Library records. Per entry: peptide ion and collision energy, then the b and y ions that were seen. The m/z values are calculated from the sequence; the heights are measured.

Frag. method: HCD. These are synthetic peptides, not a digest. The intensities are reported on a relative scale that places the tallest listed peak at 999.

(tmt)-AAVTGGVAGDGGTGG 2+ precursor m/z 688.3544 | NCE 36
133.0608|70 y2
234.1084|110 y3
291.1299|20 y4
301.2073|110 b1
348.1514|20 y5
372.2444|230 b2
471.3128|370 b3
520.1998|20 y7
572.3605|210 b4
591.2369|20 y8
629.3820|160 b5
686.4034|999 b6
785.4719|669 b7
856.5090|370 b8
913.5305|90 b9
1028.5574|170 b10
1085.5789|60 b11
1142.6003|50 b12

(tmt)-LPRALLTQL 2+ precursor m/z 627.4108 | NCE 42
132.1019|161 y1
260.1605|126 y2
334.2263|149 b4^2+
343.2543|999 b1
361.2082|92 y3
390.7683|241 b5^2+
440.3070|57 b2
447.3103|264 b6^2+
497.8342|299 b7^2+
561.8635|402 b8^2+
596.4081|80 b3
667.4453|46 b4
780.5293|126 b5
893.6134|115 b6
911.5673|666 y8
994.6611|80 b7

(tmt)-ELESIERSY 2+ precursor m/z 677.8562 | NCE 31
182.0812|176 y1
269.1132|264 y2
359.2128|470 b1
425.2143|441 y3
472.2969|206 b2
543.8033|999 b7^2+
554.2569|88 y4
601.3395|705 b3
688.3715|764 b4
754.3730|529 y6
801.4556|617 b5
883.4156|294 y7
930.4982|705 b6
996.4996|735 y8

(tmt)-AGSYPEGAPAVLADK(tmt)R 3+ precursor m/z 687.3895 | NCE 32
175.1190|130 y1
266.6920|999 y2^2+
301.2073|110 b1
324.2055|30 y3^2+
358.2288|50 b2
359.7241|20 y4^2+
416.2661|20 y5^2+
445.2608|150 b3
465.8003|30 y6^2+
532.3768|140 y2
549.8453|539 y8^2+
585.3638|60 y9^2+
608.3242|490 b4
613.8746|270 y10^2+
647.4038|60 y3
678.3959|50 y11^2+
718.4409|100 y4
726.9222|440 y12^2+
808.4539|110 y13^2+
831.5250|130 y5
834.4195|130 b6
851.9699|50 y14^2+
880.4807|190 y15^2+
891.4410|180 b7
930.5934|60 y6
943.5248|190 b15^2+
962.4781|450 b8
1001.6305|50 y7
1098.6832|270 y8
1130.5680|70 b10
1226.7418|50 y10
1229.6364|20 b11
1452.8372|60 y12
1528.7845|220 b14

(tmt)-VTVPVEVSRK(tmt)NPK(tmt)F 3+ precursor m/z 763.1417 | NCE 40
329.2386|739 b1
430.2863|999 b2
529.3547|589 b3
620.3969|380 y3
626.4075|50 b4
717.4533|190 y8^2+
725.4759|60 b5
734.4398|160 y4
834.5141|70 b11^2+
854.5185|90 b6
880.0352|500 y11^2+
929.5694|110 y12^2+
980.0932|280 y13^2+
1091.6978|50 y5
1759.0631|90 y11